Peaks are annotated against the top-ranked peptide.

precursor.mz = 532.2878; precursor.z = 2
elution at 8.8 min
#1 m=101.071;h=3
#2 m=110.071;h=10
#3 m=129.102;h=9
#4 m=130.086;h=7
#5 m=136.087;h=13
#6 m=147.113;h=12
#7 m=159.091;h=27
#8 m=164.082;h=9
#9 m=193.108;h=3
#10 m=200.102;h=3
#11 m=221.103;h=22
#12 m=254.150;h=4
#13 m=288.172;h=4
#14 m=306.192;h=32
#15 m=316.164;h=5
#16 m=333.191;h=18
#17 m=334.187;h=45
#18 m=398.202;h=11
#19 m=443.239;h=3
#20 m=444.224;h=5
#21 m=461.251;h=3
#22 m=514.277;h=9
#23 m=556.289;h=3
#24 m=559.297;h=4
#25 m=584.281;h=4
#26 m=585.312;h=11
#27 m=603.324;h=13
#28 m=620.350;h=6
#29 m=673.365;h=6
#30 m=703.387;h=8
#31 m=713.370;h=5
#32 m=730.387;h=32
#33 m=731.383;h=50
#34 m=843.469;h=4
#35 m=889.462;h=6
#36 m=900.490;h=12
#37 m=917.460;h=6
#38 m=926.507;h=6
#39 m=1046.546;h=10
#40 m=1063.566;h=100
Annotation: {"precursor": 1063.566, "y6": 731.383, "b3": 333.191, "y1": 147.113, "immonium H": 110.071, "y1-H2O": 129.102, "y1-NH3": 130.086, "b8": 917.460, "a8": 889.462, "b3-NH3": 316.164}
Peptide: KFGNIHYGK (0.35)

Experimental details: Enzyme used for proteolysis: trypsin. Which instrument? Orbitrap Fusion Lumos.